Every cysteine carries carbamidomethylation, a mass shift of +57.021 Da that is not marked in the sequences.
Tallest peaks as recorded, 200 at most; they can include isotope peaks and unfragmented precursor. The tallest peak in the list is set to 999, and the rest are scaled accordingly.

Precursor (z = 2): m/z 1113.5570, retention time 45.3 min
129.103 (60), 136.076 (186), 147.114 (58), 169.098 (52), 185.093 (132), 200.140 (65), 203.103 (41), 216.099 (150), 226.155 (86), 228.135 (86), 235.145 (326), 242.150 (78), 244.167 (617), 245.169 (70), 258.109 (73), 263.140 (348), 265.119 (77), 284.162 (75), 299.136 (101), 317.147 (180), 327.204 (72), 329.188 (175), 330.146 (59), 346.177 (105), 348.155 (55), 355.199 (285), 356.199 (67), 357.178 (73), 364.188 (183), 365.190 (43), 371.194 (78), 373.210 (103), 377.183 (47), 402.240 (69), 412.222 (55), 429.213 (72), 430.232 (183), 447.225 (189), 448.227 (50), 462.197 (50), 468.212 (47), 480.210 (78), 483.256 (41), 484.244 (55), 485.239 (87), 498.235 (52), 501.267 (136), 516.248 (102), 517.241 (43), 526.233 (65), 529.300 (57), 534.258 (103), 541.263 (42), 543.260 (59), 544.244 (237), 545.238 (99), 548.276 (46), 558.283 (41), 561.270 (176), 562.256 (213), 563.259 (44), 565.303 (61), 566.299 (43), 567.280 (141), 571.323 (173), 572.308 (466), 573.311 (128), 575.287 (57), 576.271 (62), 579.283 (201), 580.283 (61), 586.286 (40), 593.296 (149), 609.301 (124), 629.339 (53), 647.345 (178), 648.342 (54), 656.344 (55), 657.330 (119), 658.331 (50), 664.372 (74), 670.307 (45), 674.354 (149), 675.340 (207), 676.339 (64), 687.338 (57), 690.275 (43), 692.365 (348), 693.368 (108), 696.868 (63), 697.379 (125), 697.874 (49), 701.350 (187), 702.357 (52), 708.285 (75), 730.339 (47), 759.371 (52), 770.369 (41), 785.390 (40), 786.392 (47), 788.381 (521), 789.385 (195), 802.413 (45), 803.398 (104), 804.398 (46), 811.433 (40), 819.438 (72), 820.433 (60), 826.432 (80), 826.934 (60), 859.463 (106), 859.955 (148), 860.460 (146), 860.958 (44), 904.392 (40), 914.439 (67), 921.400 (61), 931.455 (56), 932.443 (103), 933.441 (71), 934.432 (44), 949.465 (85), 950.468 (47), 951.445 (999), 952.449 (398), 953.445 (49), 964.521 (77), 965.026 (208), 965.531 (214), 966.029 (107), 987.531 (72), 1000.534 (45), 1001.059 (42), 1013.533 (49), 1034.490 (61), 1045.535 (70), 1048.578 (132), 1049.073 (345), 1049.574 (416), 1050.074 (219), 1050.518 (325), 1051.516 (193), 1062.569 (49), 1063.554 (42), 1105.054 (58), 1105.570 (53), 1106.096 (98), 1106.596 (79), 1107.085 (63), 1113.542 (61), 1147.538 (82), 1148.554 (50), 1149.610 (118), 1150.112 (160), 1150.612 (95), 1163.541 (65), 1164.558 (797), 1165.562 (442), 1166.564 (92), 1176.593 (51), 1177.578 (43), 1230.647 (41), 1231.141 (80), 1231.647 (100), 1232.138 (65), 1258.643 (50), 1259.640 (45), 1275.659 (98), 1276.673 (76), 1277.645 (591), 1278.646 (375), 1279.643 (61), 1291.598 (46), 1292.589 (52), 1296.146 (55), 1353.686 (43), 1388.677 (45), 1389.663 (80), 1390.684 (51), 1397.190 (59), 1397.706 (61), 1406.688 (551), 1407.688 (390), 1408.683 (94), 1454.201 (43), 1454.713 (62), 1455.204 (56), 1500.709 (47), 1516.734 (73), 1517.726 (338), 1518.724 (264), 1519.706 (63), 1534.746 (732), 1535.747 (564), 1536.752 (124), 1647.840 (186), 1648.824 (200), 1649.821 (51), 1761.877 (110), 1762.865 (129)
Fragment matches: 147.114 (y1), 244.167 (y2), 373.210 (y3), 501.267 (y4), 572.308 (y5), 701.350 (y6), 788.381 (y7), 951.445 (y8), 1050.518 (y9), 1164.558 (y10), 1277.645 (y11), 1406.688 (y12), 1534.746 (y13), 1647.840 (y14), 1761.877 (y15), 263.140 (b2), 364.188 (b3), 579.283 (b5), 692.365 (b6), 949.465 (b8), 1176.593 (b10), 1275.659 (b11), 129.103 (y1-H2O), 226.155 (y2-H2O), 355.199 (y3-H2O), 483.256 (y4-H2O), 484.244 (y4-NH3), 770.369 (y7-H2O), 1147.538 (y10-NH3), 1388.677 (y12-H2O), 1389.663 (y12-NH3), 1516.734 (y13-H2O), 1517.726 (y13-NH3), 759.371 (y13-NH3 2+), 346.177 (b3-H2O), 447.225 (b4-H2O), 561.270 (b5-H2O), 562.256 (b5-NH3), 674.354 (b6-H2O), 675.340 (b6-NH3), 802.413 (b7-H2O), 803.398 (b7-NH3), 931.455 (b8-H2O), 932.443 (b8-NH3), 1045.535 (b9-NH3), 1258.643 (b11-NH3), 235.145 (a2), 664.372 (a6), 185.093 (internal TT-H2O), 200.140 (internal NI-CO), 203.103 (internal TT), 216.099 (internal TN), 228.135 (internal NI), 242.150 (internal IQ), 258.109 (internal QE), 265.119 (internal YT), 299.136 (internal TTN-H2O), 317.147 (internal TTN), 327.204 (internal LNV), 357.178 (internal ELN), 371.194 (internal IQE), 377.183 (internal NVY), 430.232 (internal TTNI), 480.210 (internal YTTN), 485.239 (internal NIQE), 136.076 (imm. Y), 245.169 (y2 M+1), 356.199 (y3-H2O M+1), 365.190 (b3 M+1), 448.227 (b4-H2O M+1), 563.259 (b5-NH3 M+1), 573.311 (y5 M+1), 580.283 (b5 M+1), 676.339 (b6-NH3 M+1), 693.368 (b6 M+1), 702.357 (y6 M+1), 789.385 (y7 M+1), 804.398 (b7-NH3 M+1), 933.441 (b8-NH3 M+1), 950.468 (b8 M+1), 952.449 (y8 M+1), 953.445 (y8 M+2), 1051.516 (y9 M+1), 1165.562 (y10 M+1), 1166.564 (y10 M+2), 1259.640 (b11-NH3 M+1), 1276.673 (b11 M+1), 1278.646 (y11 M+1), 1279.643 (y11 M+2), 1407.688 (y12 M+1), 1408.683 (y12 M+2), 1518.724 (y13-NH3 M+1), 1535.747 (y13 M+1), 1536.752 (y13 M+2)
Likeliest peptide: VYTTNIQELNVYSEAQEPK, secure
Chemical formula: C98H152N24O35 | Protein: Leupaxin (LPXN, O60711) | Observed mass: 2225.099 Da | Order not fixed by the main ion series: V1-Y2

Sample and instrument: In terms of species, the sample is from Homo sapiens. How were the ions fragmented? By HCD.